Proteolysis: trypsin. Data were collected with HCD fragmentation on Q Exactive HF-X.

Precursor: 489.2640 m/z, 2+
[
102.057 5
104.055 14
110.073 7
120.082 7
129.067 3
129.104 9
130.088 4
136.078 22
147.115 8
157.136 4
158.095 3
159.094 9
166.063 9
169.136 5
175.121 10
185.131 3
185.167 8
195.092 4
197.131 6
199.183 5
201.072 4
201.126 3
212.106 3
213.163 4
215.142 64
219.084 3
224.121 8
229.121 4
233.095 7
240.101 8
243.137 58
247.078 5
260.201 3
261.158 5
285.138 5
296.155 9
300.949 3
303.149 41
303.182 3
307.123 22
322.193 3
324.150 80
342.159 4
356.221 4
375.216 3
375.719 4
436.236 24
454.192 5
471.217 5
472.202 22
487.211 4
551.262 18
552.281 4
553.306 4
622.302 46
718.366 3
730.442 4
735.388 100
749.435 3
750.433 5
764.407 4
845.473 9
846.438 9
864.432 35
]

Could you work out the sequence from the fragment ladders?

The 2+ precursor ion, m/z 489.2640, has neutral mass 976.513 Da.

With water plus a proton (19.018) as the starting point, the y ladder from the C-terminus reads:
y1 175.121: +156.103 = R
y2 322.193: +147.072 = F
y3 436.236: +114.043 = N
y4 551.262: +115.026 = D
y5 622.302: +71.040 = A
y6 735.388: +113.086 = L/I
y7 864.432: +129.044 = E
Gap between the last y ion and the whole peptide (MH+): 113.09 = L/I

b series, N-terminal residue first, counted from a proton (1.007):
b2 243.137: +242.130 = a gap, perhaps E + L/I, or K + N
b3 356.221: +113.084 = L/I

Calculated mass 976.498 Da; matched peptide IELADNFR. Telling L from I takes more than these masses.

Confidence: very high, 99%
Fragment ions:
* 175.121 = y1
* 322.193 = y2
* 436.236 = y3
* 551.262 = y4
* 622.302 = y5
* 735.388 = y6
* 864.432 = y7
* 243.137 = b2
* 356.221 = b3
* 158.095 = y1-17
* 718.366 = y6-17
* 215.142 = a2
* 157.136 = internal LA-28
* 185.131 = internal LA
* 102.057 = imm. E
* 120.082 = imm. F